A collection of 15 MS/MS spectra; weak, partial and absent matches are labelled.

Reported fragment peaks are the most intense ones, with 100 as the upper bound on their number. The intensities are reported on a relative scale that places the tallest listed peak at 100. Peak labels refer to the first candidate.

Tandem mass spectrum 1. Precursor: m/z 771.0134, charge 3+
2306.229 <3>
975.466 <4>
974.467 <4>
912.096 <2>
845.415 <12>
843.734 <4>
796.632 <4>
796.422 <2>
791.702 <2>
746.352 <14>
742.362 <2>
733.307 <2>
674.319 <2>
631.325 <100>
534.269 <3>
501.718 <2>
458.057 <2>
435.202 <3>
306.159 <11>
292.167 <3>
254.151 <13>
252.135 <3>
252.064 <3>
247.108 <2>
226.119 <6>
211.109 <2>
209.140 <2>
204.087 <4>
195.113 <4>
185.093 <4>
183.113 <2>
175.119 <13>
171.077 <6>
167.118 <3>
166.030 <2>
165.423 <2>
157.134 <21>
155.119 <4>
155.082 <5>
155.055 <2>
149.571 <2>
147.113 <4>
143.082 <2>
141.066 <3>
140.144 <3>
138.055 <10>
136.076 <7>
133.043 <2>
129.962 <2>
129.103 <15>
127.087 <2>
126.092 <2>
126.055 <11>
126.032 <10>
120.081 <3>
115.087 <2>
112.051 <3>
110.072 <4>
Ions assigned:
- 175.12: y1 +R
- 306.16: y2 +M
- 435.20: y3 +E
- 534.27: y4 +V
- 631.33: y5 +P
- 746.35: y6 +D
- 845.42: y7 +V
- 974.47: y8 +E
- 167.12: b2-H2O
- 254.15: b3-H3PO4
- 157.13: a2
- 975.47: y8 iso1
Assignment: AIS[Phospho]IDNKENNGTEVDPVEMR 0.70 / AISIDNKENNGT[Phospho]EVDPVEMR 0.20

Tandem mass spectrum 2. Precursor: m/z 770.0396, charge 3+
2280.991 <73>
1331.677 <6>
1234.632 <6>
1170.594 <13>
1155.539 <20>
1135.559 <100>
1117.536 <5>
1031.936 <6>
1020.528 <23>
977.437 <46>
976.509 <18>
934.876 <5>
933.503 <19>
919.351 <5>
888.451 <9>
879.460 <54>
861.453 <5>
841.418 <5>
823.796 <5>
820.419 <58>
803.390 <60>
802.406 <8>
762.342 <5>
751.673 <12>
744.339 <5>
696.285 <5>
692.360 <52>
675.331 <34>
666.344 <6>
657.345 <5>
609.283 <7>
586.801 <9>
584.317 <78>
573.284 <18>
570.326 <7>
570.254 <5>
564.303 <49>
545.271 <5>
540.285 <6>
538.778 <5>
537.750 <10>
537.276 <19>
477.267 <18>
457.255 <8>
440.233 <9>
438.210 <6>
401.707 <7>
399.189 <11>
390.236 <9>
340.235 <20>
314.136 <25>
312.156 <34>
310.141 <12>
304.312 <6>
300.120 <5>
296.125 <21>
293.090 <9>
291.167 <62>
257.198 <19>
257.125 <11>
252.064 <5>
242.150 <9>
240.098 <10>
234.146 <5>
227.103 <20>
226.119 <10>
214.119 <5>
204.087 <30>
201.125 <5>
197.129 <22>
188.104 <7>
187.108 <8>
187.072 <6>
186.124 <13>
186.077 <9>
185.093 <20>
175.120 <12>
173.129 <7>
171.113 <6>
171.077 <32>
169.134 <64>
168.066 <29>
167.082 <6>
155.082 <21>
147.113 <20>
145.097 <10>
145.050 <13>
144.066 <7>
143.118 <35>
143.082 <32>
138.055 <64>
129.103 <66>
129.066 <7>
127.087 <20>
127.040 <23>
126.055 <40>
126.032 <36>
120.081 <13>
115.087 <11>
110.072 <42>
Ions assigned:
- 147.11: y1 +K
- 234.15: y2 +S
- 291.17: y3 +G
- 390.24: y4 +V
- 477.27: y5 +S
- 564.30: y6 +S
- 692.36: y7 +Q
- 820.42: y8 +Q
- 933.50: y9 +L
- 1020.53: y10 +S
- 1135.56: y11 +D
- 1234.63: y12 +V
- 1331.68: y13 +P
- 666.34: y13++
- 257.20: b2 +KK
- 129.10: b2++
- 438.21: b3 +T[Phospho]
- 977.44: b8
- 537.75: b9++ +P
- 187.11: y4-NH3++
- 675.33: y7-NH3
- 802.41: y8-H2O
- 803.39: y8-NH3
- 401.71: y8-H2O++
- 657.35: y13-H2O++
- 340.24: b3-H3PO4
- 744.34: b6-NH3
- 879.46: b8-H3PO4
- 440.23: b8-H3PO4++
- 976.51: b9-H3PO4
- 1155.54: b10-H2O
- 167.08: internal-PS-H2O
- 169.13: internal-PV-CO
- 173.13: internal-SL-CO
- 185.09: internal-PS
- 197.13: internal-PV
- 201.13: internal-SL
- 227.10: internal-PE
- 242.15: internal-LQ
- 257.13: internal-QQ
- 296.13: internal-EPS-H2O
- 312.16: internal-PVD
- 314.14: internal-EPS
- 399.19: internal-PVDS
Assignment: KKT[Phospho]PEPSEPVDSLQQSSVGSK 0.95
Mods: phosphorylation on T3; Theoretical neutral mass: 2307.0995 Da; Intensity explained: 54%; Bonds covered: 15 of 20

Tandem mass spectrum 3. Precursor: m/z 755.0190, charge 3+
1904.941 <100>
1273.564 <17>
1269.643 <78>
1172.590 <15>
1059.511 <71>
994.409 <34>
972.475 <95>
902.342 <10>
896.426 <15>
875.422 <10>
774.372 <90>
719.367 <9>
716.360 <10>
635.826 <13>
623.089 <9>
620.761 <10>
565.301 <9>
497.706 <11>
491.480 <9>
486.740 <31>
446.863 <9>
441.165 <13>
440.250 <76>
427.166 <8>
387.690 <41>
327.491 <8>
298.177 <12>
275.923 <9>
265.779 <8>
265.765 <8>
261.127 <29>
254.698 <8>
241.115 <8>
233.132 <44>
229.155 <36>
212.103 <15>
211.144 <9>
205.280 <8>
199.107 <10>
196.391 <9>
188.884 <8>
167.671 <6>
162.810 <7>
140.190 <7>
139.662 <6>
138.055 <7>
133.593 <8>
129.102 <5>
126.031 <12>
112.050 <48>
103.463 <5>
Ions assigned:
- 774.37: y7
- 387.69: y7++
- 875.42: y8 +T
- 972.48: y9 +P
- 486.74: y9++
- 1059.51: y10 +S
- 1172.59: y11 +L
- 1269.64: y12 +P
- 261.13: b2 +M[Oxidation]L
- 441.17: b8++
- 994.41: b9 +L
- 497.71: b9++
- 1904.94: y19-H3PO4
- 896.43: b9-H3PO4
- 1273.56: b12-H2O
- 233.13: a2
- 199.11: internal-PT
- 211.14: internal-LP
- 298.18: internal-PLS
Assignment: M[Oxidation]LSAS[Phospho]SAHLPLSPTPSNDSVR 0.40 / M[Oxidation]LS[Phospho]ASSAHLPLSPTPSNDSVR 0.30 / M[Oxidation]LSASS[Phospho]AHLPLSPTPSNDSVR 0.20

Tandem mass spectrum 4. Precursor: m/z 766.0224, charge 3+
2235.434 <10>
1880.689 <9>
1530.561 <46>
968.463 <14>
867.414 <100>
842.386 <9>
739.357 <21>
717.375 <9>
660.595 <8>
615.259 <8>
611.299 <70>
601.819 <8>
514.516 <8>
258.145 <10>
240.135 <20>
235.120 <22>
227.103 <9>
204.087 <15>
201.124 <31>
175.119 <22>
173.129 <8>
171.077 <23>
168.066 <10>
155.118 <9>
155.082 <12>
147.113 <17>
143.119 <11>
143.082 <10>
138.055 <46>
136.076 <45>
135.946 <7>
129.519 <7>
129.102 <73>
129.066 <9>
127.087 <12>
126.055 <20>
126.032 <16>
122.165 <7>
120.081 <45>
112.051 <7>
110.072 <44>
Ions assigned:
- 175.12: y1 +R
- 611.30: y5
- 739.36: y6 +Q
- 867.41: y8 +GA
- 968.46: y9 +T
- 258.15: b3 +LGS
- 240.14: b3-H2O
- 143.12: a2
- 129.07: internal-GA
- 173.13: internal-SL-CO
- 201.12: internal-SL
- 235.12: internal-PH
- 110.07: H immonium
- 120.08: F immonium
Assignment: LGSLQPHNAS[Phospho]GSVTGAQSFMAR 0.45 / LGSLQPHNASGS[Phospho]VTGAQSFMAR 0.40 / anything else 0.15

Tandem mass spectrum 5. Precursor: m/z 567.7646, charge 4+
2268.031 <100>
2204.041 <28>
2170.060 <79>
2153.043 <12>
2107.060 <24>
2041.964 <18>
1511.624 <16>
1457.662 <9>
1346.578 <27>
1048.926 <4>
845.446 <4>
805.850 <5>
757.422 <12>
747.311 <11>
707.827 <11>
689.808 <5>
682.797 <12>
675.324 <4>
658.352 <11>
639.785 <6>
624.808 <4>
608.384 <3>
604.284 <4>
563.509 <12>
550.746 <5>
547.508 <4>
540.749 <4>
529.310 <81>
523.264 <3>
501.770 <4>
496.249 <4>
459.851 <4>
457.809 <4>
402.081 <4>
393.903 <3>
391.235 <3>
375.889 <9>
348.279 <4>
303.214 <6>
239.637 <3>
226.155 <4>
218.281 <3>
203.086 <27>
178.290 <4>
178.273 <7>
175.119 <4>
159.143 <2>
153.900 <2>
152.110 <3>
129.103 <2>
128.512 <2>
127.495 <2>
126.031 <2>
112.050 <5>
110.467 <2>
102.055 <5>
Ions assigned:
- 175.12: y1 +R
- 303.21: y2 +K
- 152.11: y2++
- 529.31: y4 +PE
- 658.35: y5 +E
- 757.42: y6 +V
- 496.25: y8++ +SM[Oxidation]
- 604.28: y10++ +TD
- 1457.66: y12 +SY
- 226.16: b2 +KP
- 682.80: b11++
- 1511.62: b12 +M[Oxidation]
- 805.85: b13++ +V
- 1346.58: b11-H2O
- 747.31: b12-H2O++
- 563.51: p-NH3++++
- 2268.03: p
- 102.06: E immonium
Assignment: KPSRY[Phospho]VSYTDSM[Oxidation]VEPEKR 0.50 / KPS[Phospho]RYVSYTDSM[Oxidation]VEPEKR 0.35 / KPSRYVSY[Phospho]TDSM[Oxidation]VEPEKR 0.05 / KPSRYVS[Phospho]YTDSM[Oxidation]VEPEKR 0.05

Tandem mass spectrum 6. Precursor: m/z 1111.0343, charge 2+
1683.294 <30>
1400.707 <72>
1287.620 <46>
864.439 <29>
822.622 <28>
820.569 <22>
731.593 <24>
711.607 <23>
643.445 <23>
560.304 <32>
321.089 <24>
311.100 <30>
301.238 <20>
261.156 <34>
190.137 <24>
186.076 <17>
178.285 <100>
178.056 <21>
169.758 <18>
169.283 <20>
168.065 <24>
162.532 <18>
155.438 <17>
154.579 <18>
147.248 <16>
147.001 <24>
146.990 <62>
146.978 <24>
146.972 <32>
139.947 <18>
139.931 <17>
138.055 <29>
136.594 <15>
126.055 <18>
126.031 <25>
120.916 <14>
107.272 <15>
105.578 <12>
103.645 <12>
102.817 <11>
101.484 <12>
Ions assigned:
- 261.16: y2 +NK
- 560.30: y5 +ADL
- 1287.62: y12
- 1400.71: y13 +L
Assignment: NTFSEEILNENADAIADLNK 0.60 / anything else 0.40

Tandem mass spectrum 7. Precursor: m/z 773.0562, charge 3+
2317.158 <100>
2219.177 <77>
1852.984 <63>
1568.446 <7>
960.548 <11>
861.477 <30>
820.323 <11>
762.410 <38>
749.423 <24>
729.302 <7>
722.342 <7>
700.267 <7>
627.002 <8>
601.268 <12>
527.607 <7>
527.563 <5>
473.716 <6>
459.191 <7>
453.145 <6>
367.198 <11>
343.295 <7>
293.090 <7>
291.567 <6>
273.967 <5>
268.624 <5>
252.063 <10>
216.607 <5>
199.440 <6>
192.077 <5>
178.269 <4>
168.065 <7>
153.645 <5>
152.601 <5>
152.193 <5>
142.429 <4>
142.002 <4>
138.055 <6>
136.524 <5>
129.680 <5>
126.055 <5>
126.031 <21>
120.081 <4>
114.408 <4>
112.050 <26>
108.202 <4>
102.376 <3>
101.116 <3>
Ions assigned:
- 762.41: y7
- 861.48: y8 +V
- 960.55: y9 +V
- 749.42: y15++
- 1852.98: y19
- 820.32: b8
- 367.20: b4-H3PO4
- 722.34: b8-H3PO4
- 2317.16: p
Assignment: S[Phospho]PLSPSGNPVNAGVVVTSSKPSR 0.40 / SPLS[Phospho]PSGNPVNAGVVVTSSKPSR 0.15 / anything else 0.45

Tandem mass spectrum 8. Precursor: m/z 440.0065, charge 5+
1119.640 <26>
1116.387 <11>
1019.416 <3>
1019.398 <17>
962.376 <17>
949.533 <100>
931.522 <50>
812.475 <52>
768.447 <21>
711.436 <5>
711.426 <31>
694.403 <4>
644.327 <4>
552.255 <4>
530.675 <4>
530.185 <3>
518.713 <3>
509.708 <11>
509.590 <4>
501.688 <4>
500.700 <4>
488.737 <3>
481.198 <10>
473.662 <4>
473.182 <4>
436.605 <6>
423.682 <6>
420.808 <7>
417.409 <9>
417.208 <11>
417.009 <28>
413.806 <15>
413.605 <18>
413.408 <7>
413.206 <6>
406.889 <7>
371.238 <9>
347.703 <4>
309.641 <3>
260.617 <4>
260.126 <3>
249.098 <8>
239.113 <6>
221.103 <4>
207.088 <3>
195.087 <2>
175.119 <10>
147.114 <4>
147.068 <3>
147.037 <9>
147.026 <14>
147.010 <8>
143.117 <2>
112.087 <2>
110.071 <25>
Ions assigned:
- 175.12: y1 +R
- 371.24: y3 +PV
- 711.43: y6 +PSR
- 812.48: y7 +T
- 949.53: y8 +H
- 1119.64: y10 +GL
- 694.40: y6-NH3
- 347.70: y6-NH3++
- 931.52: y8-H2O
- 249.10: b2-NH3
- 260.13: b4-H2O++
- 260.62: b4-NH3++
- 530.19: b9-H2O++
- 530.68: b9-NH3++
- 1116.39: b10-H2O
- 518.71: b10-H3PO4++
- 436.61: p-NH3^5
- 221.10: internal-HT-H2O
- 239.11: internal-HT
- 110.07: H immonium
- 112.09: R-NH3 immonium
Assignment: QHRDS[Phospho]GSNDGLHTPSRPVR 0.50 / QHRDSGS[Phospho]NDGLHTPSRPVR 0.40

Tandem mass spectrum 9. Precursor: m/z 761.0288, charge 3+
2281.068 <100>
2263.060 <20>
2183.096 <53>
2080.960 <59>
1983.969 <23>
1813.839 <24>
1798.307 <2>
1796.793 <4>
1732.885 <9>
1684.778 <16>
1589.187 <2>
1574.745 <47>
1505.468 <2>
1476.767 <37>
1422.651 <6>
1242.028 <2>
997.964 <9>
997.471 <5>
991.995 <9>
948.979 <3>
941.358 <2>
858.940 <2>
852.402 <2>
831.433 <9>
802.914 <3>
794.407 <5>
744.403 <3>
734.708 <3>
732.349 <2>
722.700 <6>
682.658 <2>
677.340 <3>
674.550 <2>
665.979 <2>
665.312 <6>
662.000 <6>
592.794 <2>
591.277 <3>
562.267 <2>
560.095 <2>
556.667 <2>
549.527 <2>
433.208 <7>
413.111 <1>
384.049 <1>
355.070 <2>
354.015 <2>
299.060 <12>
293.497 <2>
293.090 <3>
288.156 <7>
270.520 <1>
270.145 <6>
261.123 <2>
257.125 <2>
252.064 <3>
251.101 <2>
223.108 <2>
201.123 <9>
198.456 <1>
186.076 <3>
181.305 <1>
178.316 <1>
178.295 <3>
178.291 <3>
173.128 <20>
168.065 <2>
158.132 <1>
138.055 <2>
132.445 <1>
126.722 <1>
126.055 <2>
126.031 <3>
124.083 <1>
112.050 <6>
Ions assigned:
- 744.40: y7
- 831.43: y8 +S
- 1574.75: y14
- 997.47: y17++ +YQQ
- 665.31: y17+++
- 2080.96: y18 +S
- 201.12: b2 +SL
- 288.16: b3 +S
- 592.79: b10++
- 1476.77: y14-H3PO4
- 1684.78: y15-H2O
- 802.91: y15-H3PO4++
- 1732.89: y16-H3PO4
- 1813.84: y16-NH3
- 992.00: y18-H3PO4++
- 270.15: b3-H2O
- 433.21: b4-H2O
- 173.13: a2
- 2281.07: p
- 223.11: internal-SY-CO
- 251.10: internal-SY
- 257.13: internal-QQ
Assignment: SLSYQQPSRHS[Phospho]VSGSNTLPR 0.85 / anything else 0.15
Mods: phosphorylation on S11; Theoretical neutral mass: 2280.0648 Da; Intensity explained: 62%; Bonds covered: 6 of 19

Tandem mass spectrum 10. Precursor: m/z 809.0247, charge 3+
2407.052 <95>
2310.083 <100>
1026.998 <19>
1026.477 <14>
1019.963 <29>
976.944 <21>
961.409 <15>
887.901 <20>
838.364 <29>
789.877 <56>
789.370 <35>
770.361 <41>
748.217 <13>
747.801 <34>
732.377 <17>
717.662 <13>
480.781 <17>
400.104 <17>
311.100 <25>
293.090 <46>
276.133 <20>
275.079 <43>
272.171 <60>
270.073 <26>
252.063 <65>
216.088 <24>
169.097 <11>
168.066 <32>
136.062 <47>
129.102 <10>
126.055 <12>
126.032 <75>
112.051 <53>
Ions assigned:
- 272.17: y2 +PR
- 838.36: y15++
- 887.90: y16++ +V
- 961.41: y17++ +M[Oxidation]
- 276.13: b2 +QF
- 789.37: y15-H3PO4++
- 976.94: y18-H3PO4++
- 1026.48: y19-H3PO4++
- 789.88: y15-H3PO4++ iso1
Assignment: QFVEM[Oxidation]VSGNDSEVRPSAHS[Phospho]PR 0.70 / QFVEM[Oxidation]VS[Phospho]GNDSEVRPSAHSPR 0.10 / anything else 0.20

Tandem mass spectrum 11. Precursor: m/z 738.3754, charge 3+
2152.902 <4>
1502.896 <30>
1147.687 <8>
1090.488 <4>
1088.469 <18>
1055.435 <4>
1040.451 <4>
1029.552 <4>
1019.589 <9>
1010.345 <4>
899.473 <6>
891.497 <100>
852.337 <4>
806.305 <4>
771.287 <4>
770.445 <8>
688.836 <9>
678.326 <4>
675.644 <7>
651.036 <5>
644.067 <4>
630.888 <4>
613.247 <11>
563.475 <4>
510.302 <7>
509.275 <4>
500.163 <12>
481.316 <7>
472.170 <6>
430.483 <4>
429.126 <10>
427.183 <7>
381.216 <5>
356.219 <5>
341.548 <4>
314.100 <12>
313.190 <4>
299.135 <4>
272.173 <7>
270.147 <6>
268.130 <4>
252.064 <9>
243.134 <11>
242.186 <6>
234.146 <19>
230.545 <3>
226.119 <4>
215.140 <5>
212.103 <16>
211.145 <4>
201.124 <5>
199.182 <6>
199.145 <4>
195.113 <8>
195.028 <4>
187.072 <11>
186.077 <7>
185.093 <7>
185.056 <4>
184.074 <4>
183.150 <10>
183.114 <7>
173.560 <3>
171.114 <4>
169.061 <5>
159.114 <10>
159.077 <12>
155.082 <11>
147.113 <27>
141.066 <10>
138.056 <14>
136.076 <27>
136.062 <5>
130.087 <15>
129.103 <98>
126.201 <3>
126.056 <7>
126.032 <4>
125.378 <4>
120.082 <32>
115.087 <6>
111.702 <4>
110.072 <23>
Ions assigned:
- 147.11: y1 +K
- 234.15: y2 +S
- 381.22: y3 +F
- 509.28: y5 +GA
- 891.50: y9
- 1019.59: y10 +K
- 510.30: y10++
- 1147.69: y11 +K
- 630.89: y12++ +I
- 1502.90: y14 +IE
- 187.07: b2 +AD
- 129.10: y1-H2O
- 130.09: y1-NH3
- 169.06: b2-H2O
- 500.16: b5-H3PO4
- 613.25: b6-H3PO4
- 806.31: b7-H2O
- 159.08: a2
- 270.15: internal-PTA
- 313.19: internal-AIGA
- 356.22: internal-ELI
- 120.08: F immonium
Assignment: ADS[Phospho]DELIEIKKPTAIGAFSK 0.99
Mods: phosphorylation on S3; Theoretical neutral mass: 2212.1028 Da; Intensity explained: 50%; Bonds covered: 10 of 19

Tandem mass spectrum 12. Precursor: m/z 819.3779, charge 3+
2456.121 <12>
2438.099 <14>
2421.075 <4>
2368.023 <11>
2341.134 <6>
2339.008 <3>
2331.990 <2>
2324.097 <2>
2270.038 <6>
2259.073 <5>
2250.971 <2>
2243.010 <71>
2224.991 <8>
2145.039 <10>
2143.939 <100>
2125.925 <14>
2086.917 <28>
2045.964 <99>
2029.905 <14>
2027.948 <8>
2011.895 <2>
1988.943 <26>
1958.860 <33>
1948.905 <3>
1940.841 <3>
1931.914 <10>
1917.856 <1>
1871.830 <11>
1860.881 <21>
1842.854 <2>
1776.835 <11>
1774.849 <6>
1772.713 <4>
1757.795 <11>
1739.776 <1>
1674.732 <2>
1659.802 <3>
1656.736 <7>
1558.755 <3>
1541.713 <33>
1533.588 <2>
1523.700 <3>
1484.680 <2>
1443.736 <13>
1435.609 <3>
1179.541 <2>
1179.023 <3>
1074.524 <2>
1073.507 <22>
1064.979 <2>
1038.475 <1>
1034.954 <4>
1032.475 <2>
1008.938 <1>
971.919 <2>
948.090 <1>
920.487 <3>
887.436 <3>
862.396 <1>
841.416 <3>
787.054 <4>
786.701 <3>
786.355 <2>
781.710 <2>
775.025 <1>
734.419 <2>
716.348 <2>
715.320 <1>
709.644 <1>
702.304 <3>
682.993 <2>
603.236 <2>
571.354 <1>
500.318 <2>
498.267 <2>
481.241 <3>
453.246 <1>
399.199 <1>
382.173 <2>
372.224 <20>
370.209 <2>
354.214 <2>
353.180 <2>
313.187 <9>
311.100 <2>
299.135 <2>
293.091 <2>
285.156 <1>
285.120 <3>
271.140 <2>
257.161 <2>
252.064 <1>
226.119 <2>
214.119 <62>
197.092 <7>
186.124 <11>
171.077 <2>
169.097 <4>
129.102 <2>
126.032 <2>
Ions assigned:
- 372.22: y3 +PQK
- 500.32: y4 +K
- 571.35: y5 +A
- 734.42: y6 +Y
- 920.49: y8 +GE
- 1484.68: y13
- 1541.71: y14 +G
- 1656.74: y15 +D
- 1757.80: y16 +T
- 1871.83: y17 +N
- 1958.86: y18 +S
- 2029.91: y19 +A
- 2086.92: y20 +G
- 2143.94: y21 +G
- 715.32: y21+++
- 2243.01: y22 +V
- 1179.02: y23++ +N
- 786.36: y23+++
- 214.12: b2 +VN
- 313.19: b3 +V
- 370.21: b4 +G
- 498.27: b6 +GA
- 129.10: y1-H2O
- 257.16: y2-H2O
- 354.21: y3-H2O
- 1443.74: y14-H3PO4
- 1523.70: y14-H2O
- 1558.76: y15-H3PO4
- 1659.80: y16-H3PO4
- 1739.78: y16-H2O
- 887.44: y17-H3PO4++
- 1860.88: y18-H3PO4
- 1940.84: y18-H2O
- 1931.91: y19-H3PO4
- 2011.90: y19-H2O
- 1988.94: y20-H3PO4
- 1034.95: y20-H2O++
- 2045.96: y21-H3PO4
- 2125.93: y21-H2O
- 2145.04: y22-H3PO4
- 2224.99: y22-H2O
- 2259.07: y23-H3PO4
- 197.09: b2-NH3
- 353.18: b4-NH3
- 481.24: b6-NH3
- 186.12: a2
- 2456.12: p
- 226.12: internal-PQ
- 271.14: internal-NVG
- 285.16: internal-VGGA
Assignment: VNVGGASNTDGPSRGS[Phospho]GEYAKPQK 0.65 / VNVGGASNTDGPS[Phospho]RGSGEYAKPQK 0.35

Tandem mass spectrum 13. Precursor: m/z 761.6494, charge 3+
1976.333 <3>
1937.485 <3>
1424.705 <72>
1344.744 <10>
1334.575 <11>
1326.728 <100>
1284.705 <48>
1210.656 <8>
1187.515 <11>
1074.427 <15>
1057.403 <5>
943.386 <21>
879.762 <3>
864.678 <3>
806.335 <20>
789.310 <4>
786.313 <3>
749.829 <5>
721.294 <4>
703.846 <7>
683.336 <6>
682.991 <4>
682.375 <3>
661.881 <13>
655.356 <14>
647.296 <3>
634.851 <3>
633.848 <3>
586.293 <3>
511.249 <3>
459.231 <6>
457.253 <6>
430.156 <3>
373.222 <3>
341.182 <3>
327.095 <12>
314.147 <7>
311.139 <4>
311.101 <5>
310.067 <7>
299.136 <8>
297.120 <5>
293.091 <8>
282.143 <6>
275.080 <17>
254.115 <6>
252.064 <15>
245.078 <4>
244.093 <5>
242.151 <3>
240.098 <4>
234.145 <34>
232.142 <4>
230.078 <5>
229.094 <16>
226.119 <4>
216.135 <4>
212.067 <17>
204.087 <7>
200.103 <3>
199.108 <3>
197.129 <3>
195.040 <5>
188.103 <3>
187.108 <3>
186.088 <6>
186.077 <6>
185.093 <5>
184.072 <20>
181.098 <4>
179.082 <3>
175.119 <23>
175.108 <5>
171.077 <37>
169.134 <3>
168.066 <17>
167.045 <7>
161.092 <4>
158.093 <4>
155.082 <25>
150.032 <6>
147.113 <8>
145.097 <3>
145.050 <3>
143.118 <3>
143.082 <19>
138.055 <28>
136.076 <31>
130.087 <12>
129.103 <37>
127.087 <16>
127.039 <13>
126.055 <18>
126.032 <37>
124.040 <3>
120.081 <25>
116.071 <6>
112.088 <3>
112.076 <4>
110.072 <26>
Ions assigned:
- 147.11: y1 +K
- 234.15: y2 +S
- 806.34: y7
- 943.39: y8 +H
- 1074.43: y9 +M
- 1187.52: y10 +L
- 1334.58: y11 +F
- 229.09: b2 +NN
- 129.10: y1-H2O
- 130.09: y1-NH3
- 216.14: y2-H2O
- 789.31: y7-NH3
- 1057.40: y9-NH3
- 212.07: b2-NH3
- 327.10: b3-NH3
- 314.15: internal-NAQ
- 430.16: internal-DENA
- 110.07: H immonium
- 120.08: F immonium
- 136.08: Y immonium
Assignment: NNDENAQYFLMHDNNNDSK 0.99
Mods: none; Theoretical neutral mass: 2281.9294 Da; Intensity explained: 28%; Bonds covered: 8 of 18

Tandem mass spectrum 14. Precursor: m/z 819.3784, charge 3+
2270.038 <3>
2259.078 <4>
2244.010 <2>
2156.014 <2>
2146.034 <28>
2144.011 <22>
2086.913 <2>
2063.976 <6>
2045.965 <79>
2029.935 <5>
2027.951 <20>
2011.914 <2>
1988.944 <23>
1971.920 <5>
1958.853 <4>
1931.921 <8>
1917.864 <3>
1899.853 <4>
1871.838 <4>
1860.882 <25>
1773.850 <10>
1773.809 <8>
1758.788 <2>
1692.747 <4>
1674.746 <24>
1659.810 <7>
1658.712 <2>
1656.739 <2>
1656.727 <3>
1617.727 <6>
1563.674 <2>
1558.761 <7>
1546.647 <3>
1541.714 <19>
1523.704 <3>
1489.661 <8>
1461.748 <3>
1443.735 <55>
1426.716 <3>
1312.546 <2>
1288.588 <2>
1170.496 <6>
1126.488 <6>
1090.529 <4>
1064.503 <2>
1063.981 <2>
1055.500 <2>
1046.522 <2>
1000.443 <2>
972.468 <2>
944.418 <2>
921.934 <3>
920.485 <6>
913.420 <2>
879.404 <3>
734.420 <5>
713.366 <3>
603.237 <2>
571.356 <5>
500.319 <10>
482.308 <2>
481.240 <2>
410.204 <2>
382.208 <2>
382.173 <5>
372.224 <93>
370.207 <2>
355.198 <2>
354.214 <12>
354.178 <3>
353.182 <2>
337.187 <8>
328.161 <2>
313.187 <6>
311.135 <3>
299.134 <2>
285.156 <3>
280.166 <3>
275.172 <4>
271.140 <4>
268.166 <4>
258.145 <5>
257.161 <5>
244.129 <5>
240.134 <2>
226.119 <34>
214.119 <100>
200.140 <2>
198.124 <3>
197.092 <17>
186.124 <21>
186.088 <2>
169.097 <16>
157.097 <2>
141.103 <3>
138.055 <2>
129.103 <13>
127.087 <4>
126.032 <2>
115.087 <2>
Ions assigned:
- 275.17: y2 +QK
- 372.22: y3 +P
- 500.32: y4 +K
- 571.36: y5 +A
- 734.42: y6 +Y
- 920.49: y8 +GE
- 1541.71: y14
- 1656.74: y15 +D
- 879.40: y16++ +T
- 1871.84: y17 +N
- 1958.85: y18 +S
- 2086.91: y20 +GA
- 214.12: b2 +VN
- 313.19: b3 +V
- 370.21: b4 +G
- 129.10: y1-H2O
- 257.16: y2-H2O
- 258.15: y2-NH3
- 354.21: y3-H2O
- 355.20: y3-NH3
- 482.31: y4-H2O
- 1046.52: y10-H3PO4
- 1126.49: y10-H2O
- 1443.74: y14-H3PO4
- 1523.70: y14-H2O
- 1558.76: y15-H3PO4
- 1659.81: y16-H3PO4
- 1773.85: y17-H3PO4
- 1860.88: y18-H3PO4
- 1931.92: y19-H3PO4
- 1988.94: y20-H3PO4
- 2045.97: y21-H3PO4
- 2259.08: y23-H3PO4
- 197.09: b2-NH3
- 353.18: b4-NH3
- 410.20: b5-NH3
- 481.24: b6-NH3
- 186.12: a2
- 157.10: internal-VG
- 186.09: internal-GGA
- 198.12: internal-PQ-CO
- 200.14: internal-AK
- 226.12: internal-PQ
- 271.14: internal-NVG
- 285.16: internal-VGGA
- 328.16: internal-NVGG
Assignment: VNVGGASNTDGPSRGS[Phospho]GEYAKPQK 0.80 / VNVGGASNTDGPS[Phospho]RGSGEYAKPQK 0.15

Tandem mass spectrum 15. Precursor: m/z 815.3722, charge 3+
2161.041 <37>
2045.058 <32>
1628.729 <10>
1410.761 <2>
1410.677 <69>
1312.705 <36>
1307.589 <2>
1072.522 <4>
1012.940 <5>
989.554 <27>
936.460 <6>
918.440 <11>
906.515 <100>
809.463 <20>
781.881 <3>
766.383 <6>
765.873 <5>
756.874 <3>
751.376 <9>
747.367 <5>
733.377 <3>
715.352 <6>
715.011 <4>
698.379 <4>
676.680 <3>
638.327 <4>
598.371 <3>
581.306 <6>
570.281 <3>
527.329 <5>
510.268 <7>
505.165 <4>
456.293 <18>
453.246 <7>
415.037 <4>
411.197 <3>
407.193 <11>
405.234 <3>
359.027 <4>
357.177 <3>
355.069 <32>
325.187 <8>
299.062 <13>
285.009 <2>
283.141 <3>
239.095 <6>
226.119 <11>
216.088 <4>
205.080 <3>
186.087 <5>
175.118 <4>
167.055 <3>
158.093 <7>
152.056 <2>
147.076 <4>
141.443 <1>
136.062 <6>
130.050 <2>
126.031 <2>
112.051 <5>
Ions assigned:
- 175.12: y1 +R
- 456.29: y4 +PIA
- 527.33: y5 +A
- 598.37: y6 +A
- 809.46: y8 +PN
- 405.23: y8++
- 906.52: y9 +P
- 1410.68: y13
- 186.09: b2 +NA
- 283.14: b3 +P
- 411.20: b4 +Q
- 510.27: b5 +V
- 638.33: b6 +Q
- 766.38: b7 +Q
- 989.55: y10-H3PO4
- 1312.71: y13-H3PO4
- 747.37: y14-H3PO4++
- 2161.04: y20-H3PO4
- 936.46: b9-H3PO4
- 158.09: a2
- 226.12: internal-PQ
- 325.19: internal-PQV
- 453.25: internal-PQVQ
- 505.17: internal-T[Phospho]PPE
- 581.31: internal-PQVQQ
Assignment: NAPQVQQST[Phospho]PPET[Phospho]PPNAAPIAR 0.80 / NAPQVQQS[Phospho]TPPET[Phospho]PPNAAPIAR 0.15

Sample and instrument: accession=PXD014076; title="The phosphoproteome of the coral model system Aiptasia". Taxon: Exaiptasia diaphana. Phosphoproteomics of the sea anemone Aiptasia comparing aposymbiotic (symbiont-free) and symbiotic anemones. The digestion used trypsin. Where isotope peaks gave a fragment's charge, it was converted to its singly charged m/z.